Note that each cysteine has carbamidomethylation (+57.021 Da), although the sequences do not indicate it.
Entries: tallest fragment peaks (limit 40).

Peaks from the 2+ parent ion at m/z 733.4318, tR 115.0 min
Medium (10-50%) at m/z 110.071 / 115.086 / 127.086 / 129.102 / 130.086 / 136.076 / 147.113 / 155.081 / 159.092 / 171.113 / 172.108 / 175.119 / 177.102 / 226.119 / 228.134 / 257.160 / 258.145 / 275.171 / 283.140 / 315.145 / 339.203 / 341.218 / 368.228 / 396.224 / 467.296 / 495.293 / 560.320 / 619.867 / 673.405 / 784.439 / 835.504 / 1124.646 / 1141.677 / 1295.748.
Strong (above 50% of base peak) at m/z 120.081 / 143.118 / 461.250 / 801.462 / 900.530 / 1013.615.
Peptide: AVGPQLVQLVWQK [firm]
Modifications: none
Molecular formula: C69H112N18O17
Calculated mass: 1464.8453 Da
Precursor error: +2.6 ppm
Neutral mass: 1464.849 Da
Residues whose order the peaks leave open: A1-V2
Peak assignments: 127.09 = int GP-CO; 129.10 = y1-H2O; 130.09 = y1-NH3; 143.12 = a2; 147.11 = y1; 155.08 = int GP; 159.09 = immonium W; 171.11 = b2; 226.12 = int PQ; 228.13 = b3; 257.16 = y2-H2O; 258.15 = y2-NH3; 275.17 = y2; 283.14 = int GPQ; 315.15 = int WQ; 339.20 = int PQL; 341.22 = int QLV; 396.22 = int GPQL; 461.25 = y3; 560.32 = y4; 619.87 = y10^2; 673.41 = y5; 784.44 = y6-NH3; 801.46 = y6; 900.53 = y7; 1013.62 = y8; 1124.65 = y9-NH3; 1141.68 = y9; 1295.75 = y11

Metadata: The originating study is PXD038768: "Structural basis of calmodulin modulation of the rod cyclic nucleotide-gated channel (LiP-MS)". Derived from Bos taurus. Rod outer segments in LiP buffer, calmodulin titration, 5 min proteinase K or water, boiled, deoxycholate, TCEP/iodoacetamide, trypsin/Lys-C, C18 cleanup; Easy-nLC 1200 C18 120 min gradient, Orbitrap Exploris 480, 41-window DIA; pooled DDA for library. The sample: material: rod outer segment membranes. Proteins were subjected to digestion with trypsin. For these measurements the instrument was Orbitrap Exploris 480 and fragmentation was done by HCD.